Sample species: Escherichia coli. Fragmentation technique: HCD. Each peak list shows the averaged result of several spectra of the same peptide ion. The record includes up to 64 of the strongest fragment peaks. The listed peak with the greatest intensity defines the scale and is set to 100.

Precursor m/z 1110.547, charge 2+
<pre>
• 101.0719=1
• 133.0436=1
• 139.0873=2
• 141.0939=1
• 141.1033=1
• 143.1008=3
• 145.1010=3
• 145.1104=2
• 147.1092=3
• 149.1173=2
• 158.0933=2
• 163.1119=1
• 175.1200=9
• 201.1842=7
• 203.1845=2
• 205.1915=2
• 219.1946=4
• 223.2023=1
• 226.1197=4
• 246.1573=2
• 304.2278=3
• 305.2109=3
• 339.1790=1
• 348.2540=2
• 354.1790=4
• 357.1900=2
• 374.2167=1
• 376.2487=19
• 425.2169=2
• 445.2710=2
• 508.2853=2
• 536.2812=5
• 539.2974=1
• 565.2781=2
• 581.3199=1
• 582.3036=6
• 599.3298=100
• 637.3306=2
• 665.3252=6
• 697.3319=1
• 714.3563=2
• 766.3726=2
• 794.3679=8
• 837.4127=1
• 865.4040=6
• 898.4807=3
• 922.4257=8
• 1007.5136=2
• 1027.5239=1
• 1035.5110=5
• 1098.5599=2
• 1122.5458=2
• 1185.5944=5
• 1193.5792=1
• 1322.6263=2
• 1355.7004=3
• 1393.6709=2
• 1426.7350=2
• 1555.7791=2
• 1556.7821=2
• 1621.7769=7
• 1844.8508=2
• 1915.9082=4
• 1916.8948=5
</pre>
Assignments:
* 101.0719 = imm(Q)
* 133.0436 = imm(C(cam))
* 158.0933 = y1-NH3
* 175.1200 = y1
* 226.1197 = int. PQ
* 246.1573 = y2
* 305.2109 = whole tag
* 348.2540 = a1
* 354.1790 = int. PQQ
* 357.1900 = y3-NH3
* 374.2167 = y3
* 376.2487 = b1
* 425.2169 = int. PQQA
* 508.2853 = a2
* 536.2812 = b2
* 582.3036 = y5-NH3
* 599.3298 = y5
* 637.3306 = a3
* 665.3252 = b3
* 697.3319 = y6-NH3
* 714.3563 = y6
* 766.3726 = a4
* 794.3679 = b4
* 837.4127 = a5
* 865.4040 = b5
* 898.4807 = y8
* 922.4257 = b6
* 1007.5136 = a7
* 1027.5239 = y9
* 1035.5110 = b7
* 1098.5599 = y10
* 1122.5458 = b8
* 1185.5944 = y11
* 1193.5792 = b9
* 1322.6263 = b10
* 1355.7004 = y13
* 1393.6709 = b11
* 1426.7350 = y14
* 1555.7791 = y15
* 1556.7821 = y15 M+1
* 1621.7769 = b13
* 1844.8508 = y17
Rank 1: (+304.21)-AC(+57.02)EEAGISAEAIDPQQAR, probability 99%
Intensity explained: 82% | Backbone bonds with an ion: 16 of 17 | Stretches of unproven order: P14-Q15